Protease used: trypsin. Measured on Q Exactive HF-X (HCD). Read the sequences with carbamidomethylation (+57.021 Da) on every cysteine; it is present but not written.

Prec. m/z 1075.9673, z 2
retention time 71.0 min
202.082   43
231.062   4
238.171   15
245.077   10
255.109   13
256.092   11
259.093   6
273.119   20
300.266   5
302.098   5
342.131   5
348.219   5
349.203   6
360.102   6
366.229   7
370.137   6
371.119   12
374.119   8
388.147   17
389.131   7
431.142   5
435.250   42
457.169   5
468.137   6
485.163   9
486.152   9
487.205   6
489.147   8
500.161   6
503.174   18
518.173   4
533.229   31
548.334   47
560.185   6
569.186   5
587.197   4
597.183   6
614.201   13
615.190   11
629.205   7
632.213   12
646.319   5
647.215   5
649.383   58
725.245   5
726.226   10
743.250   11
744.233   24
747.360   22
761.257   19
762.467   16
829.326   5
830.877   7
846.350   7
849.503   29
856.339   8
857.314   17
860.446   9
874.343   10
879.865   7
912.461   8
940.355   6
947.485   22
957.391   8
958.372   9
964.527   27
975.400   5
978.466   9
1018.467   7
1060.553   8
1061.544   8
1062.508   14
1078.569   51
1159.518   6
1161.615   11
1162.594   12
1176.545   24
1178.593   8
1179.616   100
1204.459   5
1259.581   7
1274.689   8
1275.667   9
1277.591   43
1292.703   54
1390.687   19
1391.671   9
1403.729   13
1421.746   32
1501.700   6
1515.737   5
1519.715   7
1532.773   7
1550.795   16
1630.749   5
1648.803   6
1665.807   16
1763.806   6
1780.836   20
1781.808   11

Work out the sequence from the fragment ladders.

Neutral mass 2149.920 Da (precursor m/z 1075.9673, 2+).

The y series is read from the C-terminus and starts from water plus a proton (19.018):
y(n) 238.171: +219.153 = residues left unassigned
y(n) 366.229: +128.058 = Q
y(n) 533.229: +167.000 = S(+79.97)
y(n) 646.319: +113.090 = L/I
y(n) 747.360: +101.041 = T
y(n) 860.446: +113.086 = L/I
y(n) 947.485: +87.039 = S
y(n) 1062.508: +115.023 = D
y(n) 1176.545: +114.037 = N
y(n) 1277.591: +101.046 = T
y(n) 1390.687: +113.096 = L/I
y(n) 1519.715: +129.028 = E
From the last y ion up to MH+: 631.21 = residues left unassigned

The b ladder begins at 1.007 (a proton) and is read from the N-terminus:
b2 202.082: +201.075 = a gap consistent with N + S
b3 273.119: +71.037 = A
b4 388.147: +115.028 = D
b5 503.174: +115.027 = D
b6 632.213: +129.039 = E
b7 761.257: +129.044 = E
b8 874.343: +113.086 = L/I
b9 975.400: +101.057 = T
b11 1204.459: +229.059 = a gap consistent with D + N

So far the sequence reads [gap 201.075]ADDEELTNDSLTLS(+79.97)Q[gap 219.153], with masses in place of the unread parts. I and L are not distinguished.

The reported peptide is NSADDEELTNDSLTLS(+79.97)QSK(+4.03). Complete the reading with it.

- NS: calculated 201.075, observed 201.075
- SK(+4.03): calculated 219.152, observed 219.153
The whole peptide comes to 2149.920 Da, against 2149.920 measured.

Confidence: 98%
Matched peaks:
y11-H3PO4+: 1179.616
y6-H3PO4+: 649.383
y12-H3PO4+: 1292.703
y10-H3PO4+: 1078.569
y5-H3PO4+: 548.334
b2+: 202.082
y11+: 1277.591
y4-H3PO4+: 435.250
y13-H3PO4+: 1421.746
y4+: 533.229
y8-H3PO4+: 849.503
y9-H3PO4+: 964.527
b7-NH3+: 744.233
y10+: 1176.545
y8+: 947.485
y6+: 747.360
y16-H3PO4+: 1780.836
b3+: 273.119
b7+: 761.257
y12+: 1390.687
b5+: 503.174
b8-NH3+: 857.314
b4+: 388.147
y7-H3PO4+: 762.467
y14-H3PO4+: 1550.795
y15-H3PO4+: 1665.807
y2+: 238.171
y9+: 1062.508
b6-H2O+: 614.201
b3-H2O+: 255.109
b4-NH3+: 371.119
b6+: 632.213
b6-NH3+: 615.190
b7-H2O+: 743.250
b3-NH3+: 256.092
internal DE: 245.077
b8+: 874.343
b9-NH3+: 958.372
b5-H2O+: 485.163
y7+: 860.446
b5-NH3+: 486.152
b9-H2O+: 957.391
internal DDEE: 489.147
internal DEE: 374.119
b8-H2O+: 856.339
a8+: 846.350
y3+: 366.229
internal SADD: 389.131
y11-H2O+: 1259.581
y13+: 1519.715
y15+: 1763.806
internal EE: 259.093
y3-NH3+: 349.203
internal DDE: 360.102
internal DEEL: 487.205
y13-H2O+: 1501.700
b4-H2O+: 370.137
y10-NH3+: 1159.518
b9+: 975.400
y14-H2O+: 1630.749
y3-H2O+: 348.219
b11+: 1204.459
internal ADD: 302.098
y5+: 646.319
internal ADDE: 431.142
internal DD: 231.062